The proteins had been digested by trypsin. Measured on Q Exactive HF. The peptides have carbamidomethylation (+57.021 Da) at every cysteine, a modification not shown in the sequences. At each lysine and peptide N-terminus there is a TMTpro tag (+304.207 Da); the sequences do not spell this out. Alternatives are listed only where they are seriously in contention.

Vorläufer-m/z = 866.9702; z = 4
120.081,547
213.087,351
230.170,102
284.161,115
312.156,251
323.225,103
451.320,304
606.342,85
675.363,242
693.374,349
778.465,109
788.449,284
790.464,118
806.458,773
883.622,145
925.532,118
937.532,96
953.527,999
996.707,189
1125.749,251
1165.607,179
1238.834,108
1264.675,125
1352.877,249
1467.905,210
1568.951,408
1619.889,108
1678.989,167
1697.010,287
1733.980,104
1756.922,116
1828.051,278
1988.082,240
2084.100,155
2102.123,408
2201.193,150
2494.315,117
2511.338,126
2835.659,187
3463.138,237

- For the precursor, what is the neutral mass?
  3463.852 Da. Working: subtract the proton mass 1.00728 from the m/z, then multiply by 4.

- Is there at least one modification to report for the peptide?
  None to report.

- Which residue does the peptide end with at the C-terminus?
  Lysine, written K.

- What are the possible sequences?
  1. DVSSLFPDVVNCMQTDNLELKK (confidence 99%)

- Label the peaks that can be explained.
  451.32: y(1)+, 883.62: y(2)+, 996.71: y(3)+, 1125.75: y(4)+, 1238.83: y(5)+, 1352.88: y(6)+, 1467.91: y(7)+, 1568.95: y(8)+, 1697.01: y(9)+, 1828.05: y(10)+, 1988.08: y(11)+, 2102.12: y(12)+, 2201.19: y(13)+, 606.34: b(3)+, 693.37: b(4)+, 806.46: b(5)+, 953.53: b(6)+, 1165.61: b(8)+, 1264.68: b(9)+, 1678.99: y(9)-H2O+, 2084.10: y(12)-H2O+, 2494.32: y(16)-H2O+, 675.36: b(4)-H2O+, 788.45: b(5)-H2O+, 778.47: a(5)+, 925.53: a(6)+, 213.09: int(PD), 312.16: int(PDV), 120.08: immonium F

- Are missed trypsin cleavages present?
  Total missed: 1 (after K21).

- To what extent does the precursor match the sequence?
  The calculated m/z comes out at 866.9701, for an error of +0.1 ppm.